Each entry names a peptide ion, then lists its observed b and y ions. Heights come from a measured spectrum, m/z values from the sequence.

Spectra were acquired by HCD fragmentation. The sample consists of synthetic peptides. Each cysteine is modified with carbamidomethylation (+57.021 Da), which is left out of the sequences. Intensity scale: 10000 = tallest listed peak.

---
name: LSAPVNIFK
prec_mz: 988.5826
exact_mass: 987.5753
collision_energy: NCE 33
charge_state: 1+
ms2:
  - [147.113, 1400, "y1"]
  - [272.160, 600, "b3"]
  - [294.181, 5298, "y2"]
  - [369.213, 1400, "b4"]
  - [407.265, 2200, "y3"]
  - [468.282, 1200, "b5"]
  - [521.308, 7002, "y4"]
  - [582.325, 4600, "b6"]
  - [620.377, 700, "y5"]
  - [695.409, 2000, "b7"]
  - [717.429, 10000, "y6"]
  - [788.466, 2800, "y7"]
  - [875.499, 800, "y8"]

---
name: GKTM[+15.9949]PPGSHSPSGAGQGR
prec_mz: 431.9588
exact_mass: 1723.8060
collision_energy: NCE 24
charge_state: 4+
ms2:
  - [175.119, 200, "y1"]
  - [180.603, 300, "y3++"]
  - [186.124, 400, "b2"]
  - [209.114, 1300, "y4++"]
  - [217.607, 200, "b4++"]
  - [232.140, 2700, "y2"]
  - [244.632, 900, "y5++"]
  - [266.133, 200, "b5++"]
  - [273.143, 400, "y6++"]
  - [287.171, 100, "b3"]
  - [343.171, 700, "b7++"]
  - [360.199, 2300, "y3"]
  - [365.186, 700, "y8++"]
  - [394.185, 300, "b12+++"]
  - [408.702, 100, "y9++"]
  - [413.193, 300, "b13+++"]
  - [417.220, 8301, "y4"]
  - [431.209, 1000, "y14+++"]
  - [434.207, 1801, "b4"]
  - [436.872, 200, "b14+++"]
  - [455.216, 300, "b9++"]
  - [455.879, 100, "b15+++"]
  - [488.258, 800, "y5"]
  - [498.732, 1200, "b10++"]
  - [531.260, 500, "b5"]
  - [545.279, 1300, "y6"]
  - [547.258, 200, "b11++"]
  - [549.258, 700, "y12++"]
  - [590.774, 1100, "b12++"]
  - [597.784, 2000, "y13++"]
  - [619.285, 10000, "b13++"]
  - [632.311, 400, "y7"]
  - [646.311, 1500, "y14++"]
  - [654.804, 2100, "b14++"]
  - [683.314, 800, "b15++"]
  - [729.364, 400, "y8"]
  - [747.344, 100, "b16++"]
  - [816.396, 100, "y9"]
  - [909.425, 100, "b9"]
  - [996.457, 300, "b10"]

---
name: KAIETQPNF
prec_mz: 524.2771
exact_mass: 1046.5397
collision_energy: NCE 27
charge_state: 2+
ms2:
  - [166.086, 2300, "y1"]
  - [200.139, 200, "b2"]
  - [280.129, 1000, "y2"]
  - [313.223, 1100, "b3"]
  - [336.190, 400, "b6++"]
  - [377.182, 7500, "y3"]
  - [384.716, 200, "b7++"]
  - [441.738, 200, "b8++"]
  - [442.266, 1200, "b4"]
  - [505.241, 300, "y4"]
  - [543.314, 1000, "b5"]
  - [671.372, 10000, "b6"]
  - [768.425, 300, "b7"]
  - [882.468, 2100, "b8"]

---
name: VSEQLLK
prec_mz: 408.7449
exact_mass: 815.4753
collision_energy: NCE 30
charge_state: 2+
ms2:
  - [147.113, 1700, "y1"]
  - [187.108, 1000, "b2"]
  - [260.197, 1300, "y2"]
  - [373.281, 900, "y3"]
  - [501.340, 800, "y4"]
  - [630.382, 2300, "y5"]
  - [717.414, 10000, "y6"]

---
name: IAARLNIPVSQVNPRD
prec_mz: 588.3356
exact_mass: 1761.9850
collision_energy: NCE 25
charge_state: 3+
ms2:
  - [185.128, 400, "b2"]
  - [300.659, 100, "y5++"]
  - [320.200, 1000, "b6++"]
  - [364.688, 300, "y6++"]
  - [376.742, 2000, "b7++"]
  - [387.199, 1899, "y3"]
  - [408.204, 1600, "y7++"]
  - [425.269, 5601, "b8++"]
  - [474.803, 1801, "b9++"]
  - [501.242, 4600, "y4"]
  - [506.265, 8501, "y9++"]
  - [518.319, 900, "b10++"]
  - [562.807, 300, "y10++"]
  - [582.348, 1600, "b11++"]
  - [600.310, 3899, "y5"]
  - [631.883, 700, "b12++"]
  - [639.394, 3000, "b6"]
  - [688.904, 200, "b13++"]
  - [728.369, 1899, "y6"]
  - [752.478, 10000, "b7"]
  - [789.939, 1000, "y14++"]
  - [815.401, 7402, "y7"]
  - [825.458, 800, "y15++"]
  - [914.469, 1300, "y8"]
  - [948.599, 1899, "b9"]
  - [1011.522, 2200, "y9"]
  - [1035.631, 400, "b10"]
  - [1163.690, 300, "b11"]